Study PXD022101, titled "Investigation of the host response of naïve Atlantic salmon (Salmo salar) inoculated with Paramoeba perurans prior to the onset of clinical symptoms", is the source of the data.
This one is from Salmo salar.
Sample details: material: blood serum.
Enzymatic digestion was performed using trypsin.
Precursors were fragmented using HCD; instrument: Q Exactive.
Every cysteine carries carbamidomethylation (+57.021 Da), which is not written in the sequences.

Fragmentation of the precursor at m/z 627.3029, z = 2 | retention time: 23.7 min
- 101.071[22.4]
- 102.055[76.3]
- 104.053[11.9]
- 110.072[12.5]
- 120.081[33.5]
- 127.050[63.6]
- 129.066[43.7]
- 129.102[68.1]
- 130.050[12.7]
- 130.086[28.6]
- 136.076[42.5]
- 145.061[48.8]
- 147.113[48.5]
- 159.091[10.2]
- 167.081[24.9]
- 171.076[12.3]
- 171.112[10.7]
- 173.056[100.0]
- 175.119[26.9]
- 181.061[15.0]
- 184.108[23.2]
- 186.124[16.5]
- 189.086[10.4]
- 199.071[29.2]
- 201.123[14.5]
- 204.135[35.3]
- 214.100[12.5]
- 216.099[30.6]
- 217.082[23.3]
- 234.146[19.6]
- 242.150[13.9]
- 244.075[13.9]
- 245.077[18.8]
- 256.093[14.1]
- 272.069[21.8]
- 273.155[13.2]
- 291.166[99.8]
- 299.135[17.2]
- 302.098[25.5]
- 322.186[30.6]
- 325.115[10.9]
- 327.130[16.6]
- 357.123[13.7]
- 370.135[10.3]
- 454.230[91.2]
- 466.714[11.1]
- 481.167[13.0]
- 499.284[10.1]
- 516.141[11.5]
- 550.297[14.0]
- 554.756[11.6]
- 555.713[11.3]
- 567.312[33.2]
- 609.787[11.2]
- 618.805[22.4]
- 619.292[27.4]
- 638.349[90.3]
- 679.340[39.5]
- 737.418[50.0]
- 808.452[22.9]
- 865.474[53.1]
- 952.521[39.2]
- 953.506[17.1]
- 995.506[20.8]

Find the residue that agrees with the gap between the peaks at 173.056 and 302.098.
Here the gap is 129.042, a match for glutamate (E) with its residue mass of 129.043.

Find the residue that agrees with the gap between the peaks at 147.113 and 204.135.
The residue matching the gap of 57.022 is glycine (G), residue mass 57.021.

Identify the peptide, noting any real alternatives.
GDESGAVALYSGK 0.99

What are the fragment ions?
y1 +K 147.113
y2 +G 204.135
y3 +S 291.166
y4 +Y 454.230
y5 +L 567.312
y6 +A 638.349
y7 +V 737.418
y8 +A 808.452
y9 +G 865.474
b2 +GD 173.056
b3 +E 302.098
y1-H2O 129.102
y1-NH3 130.086
y2-H2O 186.124
y3-H2O 273.155
a2 145.061
internal GA-CO 101.071
internal GA 129.066
internal AV 171.112
internal ES-CO 189.086
internal ES-H2O 199.071
internal SGA 216.099
internal ES 217.082
internal AVA 242.150
internal DE 245.077
immonium E 102.055
immonium Y 136.076

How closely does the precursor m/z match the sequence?
Calculated m/z: 627.3040; error: -1.8 ppm.

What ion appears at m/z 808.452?
What appears at m/z 808.452 is y8, namely the last 8 residues (AVALYSGK), charge 1+.